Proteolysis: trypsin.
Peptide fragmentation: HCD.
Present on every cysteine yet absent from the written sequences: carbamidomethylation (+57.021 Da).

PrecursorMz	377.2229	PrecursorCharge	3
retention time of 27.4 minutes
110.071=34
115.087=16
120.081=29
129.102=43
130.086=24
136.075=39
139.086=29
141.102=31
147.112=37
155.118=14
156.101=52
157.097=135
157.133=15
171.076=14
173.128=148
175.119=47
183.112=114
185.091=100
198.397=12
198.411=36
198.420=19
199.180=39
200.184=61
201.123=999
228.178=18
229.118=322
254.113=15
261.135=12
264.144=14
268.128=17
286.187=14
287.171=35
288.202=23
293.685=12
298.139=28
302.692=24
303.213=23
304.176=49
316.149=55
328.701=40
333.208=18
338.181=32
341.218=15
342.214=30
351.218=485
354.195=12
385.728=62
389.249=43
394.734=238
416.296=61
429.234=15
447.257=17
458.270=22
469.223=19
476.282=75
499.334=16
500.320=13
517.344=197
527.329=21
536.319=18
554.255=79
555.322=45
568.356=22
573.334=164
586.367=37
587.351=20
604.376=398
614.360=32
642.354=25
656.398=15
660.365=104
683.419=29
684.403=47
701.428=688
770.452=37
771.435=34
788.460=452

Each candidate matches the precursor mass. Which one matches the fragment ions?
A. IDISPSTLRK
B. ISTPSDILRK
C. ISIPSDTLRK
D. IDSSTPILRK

The answer is A. Counting the matched b and y ions gives 12 for A, 4 for B, 5 for C and 5 for D.

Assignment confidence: 99%
Labelled peaks: 201.12 a2, 701.43 y6, 351.22 y6²⁺, 788.46 y7, 604.38 y5, 229.12 b2, 394.73 y7²⁺, 517.34 y4, 157.10 int SP-CO, 185.09 int SP, 385.73 y7-H2O²⁺, 416.30 y3, 316.15 int DIS, 684.40 y6-NH3, 555.32 int PSTLR, 129.10 y1-H2O, 586.37 y5-H2O, 770.45 y7-H2O, 147.11 y1, 771.44 y7-NH3, 342.21 y6-H2O²⁺, 683.42 y6-H2O, 298.14 int DIS-H2O, 130.09 y1-NH3, 302.69 y5²⁺, 303.21 y2, 458.27 int STLR, 587.35 y5-NH3, 499.33 y4-H2O, 429.23 b4, 286.19 y2-NH3, 500.32 y4-NH3, 293.69 y5-H2O²⁺